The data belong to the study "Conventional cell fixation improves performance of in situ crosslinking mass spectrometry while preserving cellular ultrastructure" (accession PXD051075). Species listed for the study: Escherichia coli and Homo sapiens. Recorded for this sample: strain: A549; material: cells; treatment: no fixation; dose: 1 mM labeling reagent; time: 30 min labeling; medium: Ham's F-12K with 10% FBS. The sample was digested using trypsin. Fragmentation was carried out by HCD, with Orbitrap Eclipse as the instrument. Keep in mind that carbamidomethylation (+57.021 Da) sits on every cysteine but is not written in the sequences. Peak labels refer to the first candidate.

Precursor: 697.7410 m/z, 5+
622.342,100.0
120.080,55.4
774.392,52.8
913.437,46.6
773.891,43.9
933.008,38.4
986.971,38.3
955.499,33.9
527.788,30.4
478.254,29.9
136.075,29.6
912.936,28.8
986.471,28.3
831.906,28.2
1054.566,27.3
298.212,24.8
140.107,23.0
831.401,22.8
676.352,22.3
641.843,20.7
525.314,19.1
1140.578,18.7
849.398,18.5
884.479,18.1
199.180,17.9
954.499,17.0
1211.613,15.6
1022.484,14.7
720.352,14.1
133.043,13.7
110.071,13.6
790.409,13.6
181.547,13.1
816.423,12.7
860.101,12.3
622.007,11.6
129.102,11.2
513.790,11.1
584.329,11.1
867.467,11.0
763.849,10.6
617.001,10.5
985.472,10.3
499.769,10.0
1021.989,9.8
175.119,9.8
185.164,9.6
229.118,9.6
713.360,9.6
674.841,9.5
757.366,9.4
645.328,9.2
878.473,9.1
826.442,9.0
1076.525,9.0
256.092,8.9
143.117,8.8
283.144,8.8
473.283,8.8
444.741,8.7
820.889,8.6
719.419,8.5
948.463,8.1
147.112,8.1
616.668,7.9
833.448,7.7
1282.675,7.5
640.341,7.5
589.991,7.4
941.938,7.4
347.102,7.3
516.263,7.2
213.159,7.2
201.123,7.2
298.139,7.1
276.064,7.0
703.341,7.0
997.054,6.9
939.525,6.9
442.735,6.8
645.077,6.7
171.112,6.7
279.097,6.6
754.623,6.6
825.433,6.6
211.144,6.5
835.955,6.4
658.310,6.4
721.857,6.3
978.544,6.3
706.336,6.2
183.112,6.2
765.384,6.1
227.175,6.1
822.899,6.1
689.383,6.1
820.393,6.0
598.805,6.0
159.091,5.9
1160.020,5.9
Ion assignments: {"147.112": "y1", "525.314": "y4", "640.341": "y5", "867.467": "y8", "954.499": "y9", "1140.578": "y10", "1211.613": "y11", "674.841": "y12²⁺", "773.891": "y14²⁺", "516.263": "y14³⁺", "831.401": "y15²⁺", "912.936": "y16²⁺", "986.471": "y17²⁺", "1021.989": "y18²⁺", "298.212": "b2", "442.735": "b7²⁺", "955.499": "b8", "478.254": "b8²⁺", "1054.566": "b9", "527.788": "b9²⁺", "584.329": "b10²⁺", "1282.675": "b11", "641.843": "b11²⁺", "721.857": "b12²⁺", "129.102": "y1-H2O", "765.384": "y14-NH3²⁺", "143.117": "internal AV-CO", "171.112": "internal AV", "185.164": "internal VL-CO", "201.123": "internal LD-CO", "213.159": "internal VL", "229.118": "internal LD", "276.064": "internal DC", "279.097": "internal YD", "347.102": "internal DCA", "110.071": "immonium H", "120.080": "immonium F", "133.043": "immonium C(cam)", "136.075": "immonium Y", "159.091": "immonium W", "774.392": "y14²⁺ isotope", "831.906": "y15²⁺ isotope", "913.437": "y16²⁺ isotope", "986.971": "y17²⁺ isotope", "1022.484": "y18²⁺ isotope"}
Potential peptides: {"LK[Propionyl]YQHTGAVLDCAFYDPTHAWSGGLDHQLK": "80%"}